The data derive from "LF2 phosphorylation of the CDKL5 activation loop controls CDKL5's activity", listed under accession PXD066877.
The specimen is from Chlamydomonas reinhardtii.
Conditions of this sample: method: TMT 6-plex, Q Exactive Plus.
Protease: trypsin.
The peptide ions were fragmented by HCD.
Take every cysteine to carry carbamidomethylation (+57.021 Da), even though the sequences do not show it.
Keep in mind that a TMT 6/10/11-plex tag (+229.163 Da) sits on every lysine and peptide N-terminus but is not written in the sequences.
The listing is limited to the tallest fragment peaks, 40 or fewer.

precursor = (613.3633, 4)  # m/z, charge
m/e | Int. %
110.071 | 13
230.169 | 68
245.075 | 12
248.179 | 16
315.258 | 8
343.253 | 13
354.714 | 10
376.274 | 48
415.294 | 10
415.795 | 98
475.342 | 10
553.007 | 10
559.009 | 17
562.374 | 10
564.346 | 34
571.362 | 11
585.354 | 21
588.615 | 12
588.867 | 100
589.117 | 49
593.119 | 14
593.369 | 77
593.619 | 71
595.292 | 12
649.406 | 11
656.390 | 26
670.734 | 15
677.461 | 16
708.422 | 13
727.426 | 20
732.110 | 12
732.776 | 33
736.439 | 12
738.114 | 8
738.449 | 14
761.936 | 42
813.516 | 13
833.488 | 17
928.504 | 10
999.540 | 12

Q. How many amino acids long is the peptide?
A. 17 residues.

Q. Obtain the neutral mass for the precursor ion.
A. The calculation (m/z − 1.00728) × 4 returns 2449.424 Da.

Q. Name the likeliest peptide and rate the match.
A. IGGAGAAGGSAPKS[Phospho]PKK (very strong, 99%)

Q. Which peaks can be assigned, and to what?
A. 230.17 (whole tag), 315.26 (a1), 343.25 (b1), 376.27 (y1), 415.80 (y3^2), 585.35 (b5), 588.87 (precursor-H3PO4^4), 589.12 (precursor-H3PO4^4 M+1), 656.39 (b6), 677.46 (y6-H3PO4^2), 727.43 (b7), 761.94 (b14-H3PO4^2), 813.52 (y10-H3PO4^2), 928.50 (b10), 999.54 (b11)

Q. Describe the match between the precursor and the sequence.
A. Calculated m/z 613.3630 implies an error of +0.5 ppm.

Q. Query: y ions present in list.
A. y1 and y3.

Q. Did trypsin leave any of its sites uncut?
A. The enzyme failed to cut after K13 and K16, giving a count of 2.